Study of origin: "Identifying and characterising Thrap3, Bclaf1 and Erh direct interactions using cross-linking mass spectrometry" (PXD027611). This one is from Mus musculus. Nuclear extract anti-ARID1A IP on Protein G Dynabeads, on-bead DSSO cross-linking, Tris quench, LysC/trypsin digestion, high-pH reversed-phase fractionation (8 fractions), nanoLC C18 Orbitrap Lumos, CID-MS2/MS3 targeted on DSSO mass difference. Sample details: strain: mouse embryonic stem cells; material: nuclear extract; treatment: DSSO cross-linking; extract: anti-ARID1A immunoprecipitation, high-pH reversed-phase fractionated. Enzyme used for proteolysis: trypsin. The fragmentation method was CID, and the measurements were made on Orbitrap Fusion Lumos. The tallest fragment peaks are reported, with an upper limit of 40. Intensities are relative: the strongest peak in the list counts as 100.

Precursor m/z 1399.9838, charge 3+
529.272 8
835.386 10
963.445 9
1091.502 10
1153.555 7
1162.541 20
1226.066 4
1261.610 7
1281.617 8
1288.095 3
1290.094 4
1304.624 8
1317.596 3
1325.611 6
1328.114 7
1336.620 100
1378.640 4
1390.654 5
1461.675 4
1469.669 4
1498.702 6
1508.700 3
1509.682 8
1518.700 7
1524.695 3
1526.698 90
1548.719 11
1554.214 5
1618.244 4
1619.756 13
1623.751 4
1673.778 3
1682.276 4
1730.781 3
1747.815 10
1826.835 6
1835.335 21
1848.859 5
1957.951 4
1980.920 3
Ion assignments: 529.272 b5; 835.386 y7; 963.445 y8; 1091.502 y9; 1153.555 b12; 1162.541 y10; 1226.066 b24++; 1261.610 y11; 1281.617 b13; 1288.095 y24++; 1290.094 b25++; 1304.624 y25-CH4SO++; 1325.611 b26++; 1328.114 y25-NH3++; 1336.620 y25++; 1378.640 b14-NH3; 1390.654 y12; 1461.675 y13; 1498.702 a15; 1508.700 b15-H2O; 1509.682 b15-NH3; 1518.700 b30++; 1526.698 b15; 1548.719 y14; 1554.214 b31++; 1618.244 b32++; 1619.756 y15; 1623.751 b16; 1673.778 b33-NH3++; 1682.276 b33++; 1730.781 y16-NH3; 1747.815 y16; 1826.835 b36++; 1835.335 y35++; 1848.859 b18; 1957.951 y18
Best match: DRVSAPPGSSAQQNMPPQMM(ox)GGPIQASAEVAQQGTMWQGR, 50% or DRVSAPPGSSAQQNMPPQM(ox)MGGPIQASAEVAQQGTMWQGR, 40%